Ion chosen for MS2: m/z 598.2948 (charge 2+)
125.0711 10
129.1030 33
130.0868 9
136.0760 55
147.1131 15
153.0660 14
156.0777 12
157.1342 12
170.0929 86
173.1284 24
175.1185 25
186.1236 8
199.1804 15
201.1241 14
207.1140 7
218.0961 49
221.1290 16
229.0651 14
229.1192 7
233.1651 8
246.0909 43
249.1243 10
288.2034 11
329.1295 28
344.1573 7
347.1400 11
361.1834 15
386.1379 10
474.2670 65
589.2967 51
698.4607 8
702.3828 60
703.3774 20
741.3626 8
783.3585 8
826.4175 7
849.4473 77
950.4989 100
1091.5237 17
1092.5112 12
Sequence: NMTFLDLGER [confident, 99%]
Molecular formula: C51H82N14O17S
Explained intensity: 59%
Backbone bonds with an ion: 7 of 9
Order not shown by the fragments: N1-M2, G8-E9
Explained peaks:
175.1185 → y1+
201.1241 → int. LD-CO
218.0961 → a2+
221.1290 → int. TF-CO
229.0651 → b2-NH3+
229.1192 → int. LD
246.0909 → b2+
249.1243 → int. TF
329.1295 → b3-H2O+
344.1573 → y3-NH3+
347.1400 → b3+
361.1834 → y3+
474.2670 → y4+
589.2967 → y5+
702.3828 → y6+
849.4473 → y7+
950.4989 → y8+

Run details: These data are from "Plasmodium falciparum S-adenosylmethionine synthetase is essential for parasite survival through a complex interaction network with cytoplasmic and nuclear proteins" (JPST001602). Sample conditions: organism: Plasmodium falciparum; strain: NF54; extract: streptavidin pull-down of biotinylated proteins; method: nanoLC-MS/MS Orbitrap Exploris 480 DDA positive mode. Proteolysis was carried out with trypsin. Fragment ions were generated by HCD.